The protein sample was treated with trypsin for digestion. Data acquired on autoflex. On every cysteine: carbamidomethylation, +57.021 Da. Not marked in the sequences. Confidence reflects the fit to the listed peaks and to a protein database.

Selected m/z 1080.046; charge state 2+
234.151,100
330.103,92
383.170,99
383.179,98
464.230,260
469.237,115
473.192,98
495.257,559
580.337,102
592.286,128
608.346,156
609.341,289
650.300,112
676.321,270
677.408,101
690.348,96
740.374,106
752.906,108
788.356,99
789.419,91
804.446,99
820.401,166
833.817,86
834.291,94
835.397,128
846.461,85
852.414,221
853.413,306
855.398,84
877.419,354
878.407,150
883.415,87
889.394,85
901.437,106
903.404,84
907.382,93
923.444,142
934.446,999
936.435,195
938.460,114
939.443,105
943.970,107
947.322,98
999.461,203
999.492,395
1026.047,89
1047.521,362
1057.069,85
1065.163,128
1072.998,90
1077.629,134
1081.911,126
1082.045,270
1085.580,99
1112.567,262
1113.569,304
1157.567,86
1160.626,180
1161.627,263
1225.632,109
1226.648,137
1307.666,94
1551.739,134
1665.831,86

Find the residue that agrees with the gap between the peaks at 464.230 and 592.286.
They sit 128.056 apart, and that matches glutamine (Q) (residue mass 128.059).

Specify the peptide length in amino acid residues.
Number of residues: 19.

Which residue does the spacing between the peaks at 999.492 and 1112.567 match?
The step is 113.075; leucine or isoleucine (L/I) has residue mass 113.084 and matches it.

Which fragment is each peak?
464.230: y4, 592.286: y5, 820.401: y7, 877.419: y8, 934.446: y9, 1047.521: y10, 1160.626: y11, 1307.666: y12, 1551.739: y14, 495.257: b4, 608.346: b5, 852.414: b7, 999.492: b8, 1112.567: b9, 1225.632: b10, 1113.569: b9 isotope

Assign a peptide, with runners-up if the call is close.
AYFILDEFLLGGEVQETSK
Confidence: confident, 99%
Not ruled out: n/a

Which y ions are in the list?
y4, y5, y7, y8, y9, y10, y11, y12 and y14.